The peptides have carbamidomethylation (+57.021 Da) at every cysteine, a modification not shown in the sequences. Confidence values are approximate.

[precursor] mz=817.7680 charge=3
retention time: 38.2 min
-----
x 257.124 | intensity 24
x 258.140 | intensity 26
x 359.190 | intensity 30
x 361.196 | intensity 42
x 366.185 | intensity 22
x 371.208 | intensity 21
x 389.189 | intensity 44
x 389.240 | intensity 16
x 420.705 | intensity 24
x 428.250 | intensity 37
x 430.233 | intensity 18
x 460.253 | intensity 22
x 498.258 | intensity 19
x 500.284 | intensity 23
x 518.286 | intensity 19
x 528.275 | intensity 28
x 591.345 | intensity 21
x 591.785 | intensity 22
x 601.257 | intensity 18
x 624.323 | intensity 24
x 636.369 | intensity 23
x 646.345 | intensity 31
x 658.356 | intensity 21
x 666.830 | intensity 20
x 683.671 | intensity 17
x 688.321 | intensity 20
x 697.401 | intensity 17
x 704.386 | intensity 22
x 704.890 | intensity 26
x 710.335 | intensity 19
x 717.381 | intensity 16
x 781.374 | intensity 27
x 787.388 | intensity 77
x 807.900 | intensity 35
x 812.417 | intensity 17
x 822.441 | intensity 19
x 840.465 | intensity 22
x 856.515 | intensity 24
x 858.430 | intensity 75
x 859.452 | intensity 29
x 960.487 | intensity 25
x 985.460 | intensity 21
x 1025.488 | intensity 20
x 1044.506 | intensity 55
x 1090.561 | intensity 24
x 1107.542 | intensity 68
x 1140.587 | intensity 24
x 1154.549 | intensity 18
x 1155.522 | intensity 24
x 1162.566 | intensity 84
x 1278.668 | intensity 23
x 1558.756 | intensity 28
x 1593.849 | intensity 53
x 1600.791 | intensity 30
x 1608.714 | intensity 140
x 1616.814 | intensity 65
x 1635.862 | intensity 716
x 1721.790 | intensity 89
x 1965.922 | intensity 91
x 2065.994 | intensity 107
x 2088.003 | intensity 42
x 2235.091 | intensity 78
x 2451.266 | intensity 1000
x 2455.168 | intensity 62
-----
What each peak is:
ion	m/z
y6	646.35
y8	858.43
y10	1044.51
y21^2	1090.56
b8	840.47
b13^2	704.39
b15	1593.85
b8-H2O	822.44
b11-H2O^2	591.35
parent	2451.27
b13^2 iso1	704.89
Sequence: DRLPITGSVFLAHGEPDATEGLR
Reliability: tentative, 60%
Competing matches: none of these (tentative, 40%)
Apparently also in the isolation window: GQATGLFSQAMIAPDK (2+, m/z 817.91): b3 257.12, y3 359.19, b6 528.28, y9 960.49, y10 1107.54

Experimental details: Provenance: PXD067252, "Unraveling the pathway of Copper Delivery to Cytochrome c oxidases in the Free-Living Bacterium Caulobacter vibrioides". Sample organism: Caulobacter vibrioides NA1000. Experimental condition: strain: NA1000; material: whole cells. Digest: trypsin. Instrument used: timsTOF Pro.